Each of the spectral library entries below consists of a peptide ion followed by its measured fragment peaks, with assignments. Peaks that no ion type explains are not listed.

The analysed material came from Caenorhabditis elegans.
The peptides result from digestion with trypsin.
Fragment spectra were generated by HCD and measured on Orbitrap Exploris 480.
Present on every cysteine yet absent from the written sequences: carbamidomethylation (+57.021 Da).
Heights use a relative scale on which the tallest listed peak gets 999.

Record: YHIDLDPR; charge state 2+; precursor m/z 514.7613
<pre>
(136.075,47) Y immonium
(175.118,214) y1
(213.085,45) internal-DP
(251.150,66) internal-HI
(255.145,42) y2-NH3
(272.170,999) y2
(273.133,91) a2
(301.128,380) b2
(414.209,109) b3
(506.245,292) p-NH3^2
(529.238,64) b4
(728.393,108) y6
(757.347,138) b6
</pre>
ID confidence: 99%

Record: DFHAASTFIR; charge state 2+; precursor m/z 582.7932
<pre>
(120.080,51) F immonium
(175.117,124) y1
(181.107,54) internal-HA-CO
(209.102,145) internal-HA
(235.107,166) a2
(257.138,20) internal-FH-CO
(271.175,31) y2-NH3
(285.131,102) internal-FH
(356.169,49) internal-FHA
(382.148,167) b3-H2O
(400.160,392) b3
(442.736,37) y8-H2O^2
(451.743,773) y8^2
(471.196,116) b4
(525.280,59) y9^2
(536.311,44) y4
(542.236,30) b5
(623.347,187) y5
(694.384,568) y6
(747.417,25) y7-H2O
(765.421,999) y7
(902.483,136) y8
</pre>
ID confidence: 99%

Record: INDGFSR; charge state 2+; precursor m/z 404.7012
<pre>
(120.080,999) F immonium
(175.117,394) y1
(409.217,278) y3
(466.239,545) y4
(581.264,438) y5
(678.282,354) y6-NH3
(695.305,816) y6
</pre>
ID confidence: 99%

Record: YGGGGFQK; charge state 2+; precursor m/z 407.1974
<pre>
(120.080,36) F immonium
(129.102,47) y1-H2O
(136.075,999) Y immonium
(147.112,34) y1
(193.096,71) a2
(221.091,69) b2
(258.141,45) y2-NH3
(275.170,48) y2
(536.279,32) y5
(593.303,156) y6
(650.321,483) y7
</pre>
ID confidence: 99%

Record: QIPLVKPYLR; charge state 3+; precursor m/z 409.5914
<pre>
(175.118,122) y1
(183.148,462) internal-IP-CO
(211.143,481) internal-IP
(214.154,654) a2
(224.139,204) b2-H2O
(225.120,28) b2-NH3
(228.170,136) internal-VK
(242.147,71) b2
(274.661,175) y4^2
(288.204,35) y2
(310.210,132) internal-PLV
(321.189,33) b3-H2O
(322.176,39) b3-NH3
(329.210,495) y8^3
(338.709,116) y5^2
(388.243,67) y6^2
(403.586,117) p-H2O^3
(434.274,121) b4-H2O
(438.307,33) internal-PLVK
(444.785,209) y7^2
(451.266,76) y3
(493.311,721) y8^2
(533.343,52) b5-H2O
(548.316,999) y4
(676.410,412) y5
(775.478,422) y6
(888.559,116) y7
</pre>
ID confidence: 99%

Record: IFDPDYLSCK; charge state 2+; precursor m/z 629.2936
<pre>
(120.080,660) F immonium
(129.102,45) y1-H2O
(136.075,54) Y immonium
(147.112,47) y1
(185.092,31) internal-DP-CO
(213.085,66) internal-DP
(233.164,724) a2
(235.106,35) internal-FD-CO
(261.159,224) b2
(263.101,72) internal-FD
(307.142,112) y2
(328.113,78) internal-DPD
(394.173,267) y3
(441.703,257) y7^2
(491.175,50) internal-DPDY
(499.217,45) y8^2
(507.258,139) y4
(576.264,51) internal-PDYLS
(670.319,229) y5
(785.350,110) y6
(864.389,42) y7-H2O
(882.397,999) y7
(979.419,41) y8-H2O
(997.424,569) y8
(1144.494,256) y9
</pre>
ID confidence: 99%